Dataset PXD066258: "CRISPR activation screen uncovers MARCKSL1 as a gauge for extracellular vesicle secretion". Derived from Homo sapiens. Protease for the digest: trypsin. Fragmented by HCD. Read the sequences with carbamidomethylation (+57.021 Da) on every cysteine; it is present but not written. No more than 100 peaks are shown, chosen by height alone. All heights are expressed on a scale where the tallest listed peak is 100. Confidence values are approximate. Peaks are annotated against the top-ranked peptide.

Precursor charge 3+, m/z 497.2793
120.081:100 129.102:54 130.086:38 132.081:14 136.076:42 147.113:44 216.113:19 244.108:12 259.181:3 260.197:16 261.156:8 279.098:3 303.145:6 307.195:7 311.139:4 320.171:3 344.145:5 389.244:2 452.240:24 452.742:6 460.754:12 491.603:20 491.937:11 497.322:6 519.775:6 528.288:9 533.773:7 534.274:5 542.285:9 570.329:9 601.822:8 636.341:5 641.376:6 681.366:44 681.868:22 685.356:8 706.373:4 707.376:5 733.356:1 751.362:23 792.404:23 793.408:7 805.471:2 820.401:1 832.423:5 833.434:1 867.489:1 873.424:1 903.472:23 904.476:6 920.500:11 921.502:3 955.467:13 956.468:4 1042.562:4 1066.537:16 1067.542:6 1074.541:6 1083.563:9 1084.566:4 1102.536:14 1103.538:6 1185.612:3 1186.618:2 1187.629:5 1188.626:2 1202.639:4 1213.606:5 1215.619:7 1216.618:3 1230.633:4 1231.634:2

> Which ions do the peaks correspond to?
120.08 = immonium F; 129.10 = y1-H2O; 130.09 = y1-NH3; 136.08 = immonium Y; 147.11 = y1; 260.20 = y2; 279.10 = DY internal; 311.14 = YF internal; 320.17 = YR internal; 452.24 = b7-NH3^2; 452.74 = b7-NH3^2+i; 460.75 = b7^2; 491.60 = p-NH3^3; 491.94 = p-NH3^3+i; 528.29 = b4-NH3; 533.77 = b8-NH3^2; 534.27 = b8-NH3^2+i; 542.29 = b8^2; 570.33 = y4; 641.38 = b5-NH3; 681.37 = y10^2; 681.87 = y10^2+i; 685.36 = y5; 805.47 = b6; 832.42 = y6; 833.43 = y6+i; 903.47 = b7-NH3; 904.48 = b7-NH3+i; 920.50 = b7; 921.50 = b7+i; 1042.56 = y8; 1066.54 = b8-NH3; 1067.54 = b8-NH3+i; 1083.56 = b8; 1084.57 = b8+i; 1202.64 = a9; 1213.61 = b9-NH3; 1230.63 = b9; 1231.63 = b9+i

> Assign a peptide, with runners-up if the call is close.
KYRPLFDYFLK (confidence 99%)